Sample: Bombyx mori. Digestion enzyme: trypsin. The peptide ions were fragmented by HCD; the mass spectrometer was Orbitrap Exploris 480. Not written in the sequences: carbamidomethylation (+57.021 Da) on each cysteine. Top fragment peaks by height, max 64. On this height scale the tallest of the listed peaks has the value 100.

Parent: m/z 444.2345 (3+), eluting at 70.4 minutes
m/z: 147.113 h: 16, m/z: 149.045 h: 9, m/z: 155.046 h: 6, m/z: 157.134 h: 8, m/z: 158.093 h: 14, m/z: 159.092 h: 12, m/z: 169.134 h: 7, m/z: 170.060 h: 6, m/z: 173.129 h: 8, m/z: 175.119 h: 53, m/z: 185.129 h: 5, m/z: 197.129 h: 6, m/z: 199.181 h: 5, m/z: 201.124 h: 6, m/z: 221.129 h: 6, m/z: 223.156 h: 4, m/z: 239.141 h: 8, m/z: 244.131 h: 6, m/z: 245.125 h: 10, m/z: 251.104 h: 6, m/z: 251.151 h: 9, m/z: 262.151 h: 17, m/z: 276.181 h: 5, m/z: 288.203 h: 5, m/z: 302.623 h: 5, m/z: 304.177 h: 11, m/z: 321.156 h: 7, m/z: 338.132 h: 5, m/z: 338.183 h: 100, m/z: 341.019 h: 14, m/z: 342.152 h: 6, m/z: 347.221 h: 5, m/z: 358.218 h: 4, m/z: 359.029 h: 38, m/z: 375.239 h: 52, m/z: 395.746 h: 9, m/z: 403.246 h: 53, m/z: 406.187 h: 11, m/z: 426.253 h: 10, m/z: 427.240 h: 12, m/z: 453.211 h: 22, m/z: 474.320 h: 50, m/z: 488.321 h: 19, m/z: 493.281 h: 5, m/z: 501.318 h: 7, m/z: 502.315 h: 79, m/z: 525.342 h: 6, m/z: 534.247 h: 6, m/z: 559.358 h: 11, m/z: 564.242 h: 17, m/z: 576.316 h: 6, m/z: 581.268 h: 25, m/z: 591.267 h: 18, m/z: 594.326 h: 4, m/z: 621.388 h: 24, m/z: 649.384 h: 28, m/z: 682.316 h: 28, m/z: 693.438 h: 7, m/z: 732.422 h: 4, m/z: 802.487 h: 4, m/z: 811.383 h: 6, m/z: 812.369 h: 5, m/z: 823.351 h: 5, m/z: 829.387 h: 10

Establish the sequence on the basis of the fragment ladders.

Taking the precursor at m/z 444.2345 with its charge of 3+, we get a neutral mass of 1329.682 Da.

y ladder from the C-terminus, baseline water + proton = 19.018:
y1 175.119: +156.101 = R
y2 338.183: +163.064 = Y
y3 453.211: +115.028 = D
y4 581.268: +128.057 = Q
y5 682.316: +101.048 = T
y6 829.387: +147.071 = F
Subtracting the last y ion from MH+: 501.30 = unidentified residues

b series, read from the N-terminus, beginning at a proton (1.007):
b2 304.177: +303.170 = tentatively F + R, order unknown
b3 403.246: +99.069 = V
b4 502.315: +99.069 = V
b5 649.384: +147.069 = F

Partial sequence: [303.170 Da]VVFTQDYR.

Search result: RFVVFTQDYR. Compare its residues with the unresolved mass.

RF weighs 303.170, for the gap of 303.170.
Whole peptide: calculated 1329.683 Da, measured 1329.682.

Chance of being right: 0.99
Peak labels: y1-NH3 = 158.093 | y1 = 175.119 | a2 = 276.181 | b2 = 304.177 | y2-NH3 = 321.156 | y2 = 338.183 | b3 = 403.246 | y6-H2O++ = 406.187 | y3 = 453.211 | a4 = 474.320 | internal FVVF = 493.281 | b4 = 502.315 | y4-NH3 = 564.242 | y4 = 581.268 | a5 = 621.388 | b5 = 649.384 | y5 = 682.316 | b6-H2O = 732.422 | y6 = 829.387